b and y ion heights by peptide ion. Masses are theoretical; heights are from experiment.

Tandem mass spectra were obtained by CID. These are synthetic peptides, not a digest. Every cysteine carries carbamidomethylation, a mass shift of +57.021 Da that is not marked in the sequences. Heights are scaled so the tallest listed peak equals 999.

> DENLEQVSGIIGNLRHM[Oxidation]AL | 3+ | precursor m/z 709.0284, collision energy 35
203.1390 2 y2
244.1203 5 y4^2
245.0768 46 b2
322.1709 3 y5^2
350.1744 2 y3
359.1198 18 b3
378.7129 7 y6^2
464.2451 17 y8^2
472.2038 26 b4
487.2333 17 y4
577.3292 50 y10^2
601.2464 38 b5
643.3344 282 y5
649.3559 70 y12^2
729.3050 16 b6
756.4185 32 y6
762.9194 104 y14^2
819.9259 89 b15^2
827.4407 116 y15^2
828.3734 130 b7
870.4614 16 y7
883.9827 58 y16^2
888.4554 20 b16^2
915.4054 19 b8
927.4829 21 y8
941.0042 999 y17^2
961.9731 10 b17^2
972.4269 17 b9
997.4916 350 b18^2
1005.5255 21 y18^2
1040.5670 6 y9
1085.5110 4 b10
1153.6510 2 y10
1198.5950 60 b11
1210.6725 1 y11
1255.6165 1 b12
1297.7045 1 y12
1396.7729 1 y13
1524.8315 1 y14

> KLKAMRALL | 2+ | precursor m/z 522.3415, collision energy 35
221.1628 1 b4^2
242.1863 175 b2
245.1860 101 y2
302.1860 1 y5^2
316.2231 5 y3
364.7336 25 b6^2
370.2813 102 b3
400.2522 85 b7^2
401.7520 366 y7^2
441.3184 185 b4
456.7942 541 b8^2
458.2940 253 y8^2
472.3242 96 y4
572.3589 20 b5
603.3647 780 y5
674.4018 889 y6
728.4600 40 b6
799.4971 107 b7
802.4968 999 y7
912.5812 32 b8
915.5808 540 y8

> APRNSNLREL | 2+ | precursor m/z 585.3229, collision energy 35
261.1445 14 y2
263.6403 7 b5^2
322.6899 7 y5^2
325.1983 115 b3
366.2060 2 y6^2
377.2037 21 b7^2
417.2456 66 y3
439.2412 60 b4
455.2543 799 b8^2
501.2780 475 y8^2
519.7756 999 b9^2
526.2732 45 b5
530.3297 192 y4
549.8044 83 y9^2
640.3162 140 b6
644.3726 67 y5
731.4046 126 y6
753.4002 223 b7
845.4476 329 y7
1001.5486 3 y8
1038.5439 11 b9

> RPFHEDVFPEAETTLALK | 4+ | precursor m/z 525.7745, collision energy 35
147.1128 1 y1
166.1206 1 y3^2
201.1184 24 b3^2
222.6627 1 y4^2
223.1152 1 b5^3
254.1611 14 b2
260.1969 30 y2
261.4575 5 b6^3
269.6479 7 b4^2
273.1865 3 y5^2
323.7103 57 y6^2
331.2340 59 y3
334.1692 12 b5^2
343.5031 9 b8^3
388.2316 65 y7^2
391.6826 24 b6^2
401.2296 3 b3
418.8683 252 b10^3
441.2169 97 b7^2
442.5473 366 b11^3
444.3181 68 y4
514.7510 258 b8^2
519.2440 15 b13^3
536.7979 21 y10^2
538.2885 23 b4
545.3657 111 y5
552.9266 16 b14^3
563.2775 21 b9^2
567.2894 1 y15^3
610.3321 20 y11^2
614.3004 54 b16^3
616.3123 2 y16^3
627.7988 999 b10^2
646.4134 300 y6
648.6631 20 y17^3
651.9950 29 b17^3
663.3173 458 b11^2
667.3311 2 b5
717.3798 2 y13^2
727.8386 195 b12^2
775.4560 116 y7
778.3624 13 b13^2
782.3580 4 b6
846.4931 53 y8
850.4305 1 y15^2
881.4265 15 b7
885.4283 4 b15^2
920.9468 36 b16^2
975.5357 3 y9
977.4889 1 b17^2
1028.4949 38 b8
1072.5885 1 y10

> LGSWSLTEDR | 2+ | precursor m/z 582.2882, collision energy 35
171.1128 22 b2
175.1190 34 y1
258.1448 77 b3
290.1459 119 y2
317.1638 2 y5^2
419.1885 219 y3
444.2242 133 b4
453.7194 75 y7^2
497.2354 257 y8^2
520.2361 690 y4
525.7462 35 y9^2
531.2562 88 b5
633.3203 450 y5
644.3402 139 b6
720.3522 999 y6
745.3879 44 b7
874.4305 41 b8
906.4316 285 y7
989.4575 77 b9
993.4636 187 y8
1050.4851 140 y9